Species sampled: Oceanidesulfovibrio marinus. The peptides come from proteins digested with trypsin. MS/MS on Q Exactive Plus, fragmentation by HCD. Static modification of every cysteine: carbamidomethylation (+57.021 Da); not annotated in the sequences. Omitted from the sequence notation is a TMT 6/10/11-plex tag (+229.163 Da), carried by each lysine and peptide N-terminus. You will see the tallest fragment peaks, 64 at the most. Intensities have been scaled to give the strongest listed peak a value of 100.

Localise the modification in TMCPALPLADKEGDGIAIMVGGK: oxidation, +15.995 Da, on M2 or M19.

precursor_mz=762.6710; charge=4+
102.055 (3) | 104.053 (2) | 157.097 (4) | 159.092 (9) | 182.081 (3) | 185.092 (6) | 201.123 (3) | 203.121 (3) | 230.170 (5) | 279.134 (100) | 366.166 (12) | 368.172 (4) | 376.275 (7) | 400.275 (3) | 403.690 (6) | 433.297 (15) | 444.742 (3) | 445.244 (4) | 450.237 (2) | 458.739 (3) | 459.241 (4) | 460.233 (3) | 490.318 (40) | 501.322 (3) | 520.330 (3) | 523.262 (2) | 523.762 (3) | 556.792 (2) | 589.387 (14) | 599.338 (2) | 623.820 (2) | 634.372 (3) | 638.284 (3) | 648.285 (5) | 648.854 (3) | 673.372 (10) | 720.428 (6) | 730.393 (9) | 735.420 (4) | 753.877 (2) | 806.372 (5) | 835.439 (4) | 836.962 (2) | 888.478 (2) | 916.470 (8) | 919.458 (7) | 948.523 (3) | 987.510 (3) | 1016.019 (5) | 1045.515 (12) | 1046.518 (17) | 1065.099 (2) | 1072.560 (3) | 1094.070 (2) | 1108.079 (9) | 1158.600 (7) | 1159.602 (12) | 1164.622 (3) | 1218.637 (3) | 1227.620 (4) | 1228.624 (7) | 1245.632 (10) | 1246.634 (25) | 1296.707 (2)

The signal assigned to y5 at 720.428, b6 at 919.458 and b17++ at 1108.079 is compatible with M2 and not with M19. Assigned site M2: TM[Oxidation]CPALPLADKEGDGIAIMVGGK.

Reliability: almost certain, 99%
Peak identities:
- imm(E), 102.055
- imm(M), 104.053
- tag ion, 230.170
- y1, 376.275
- y2, 433.297
- y3, 490.318
- y4, 589.387
- b3, 638.284
- int. ADKE, 673.372
- y5, 720.428
- b5, 806.372
- b11++, 836.962
- b6, 919.458
- b14++, 987.510
- b15++, 1016.019
- y17++, 1065.099
- b16++, 1072.560
- b17++, 1108.079
- b18++, 1164.622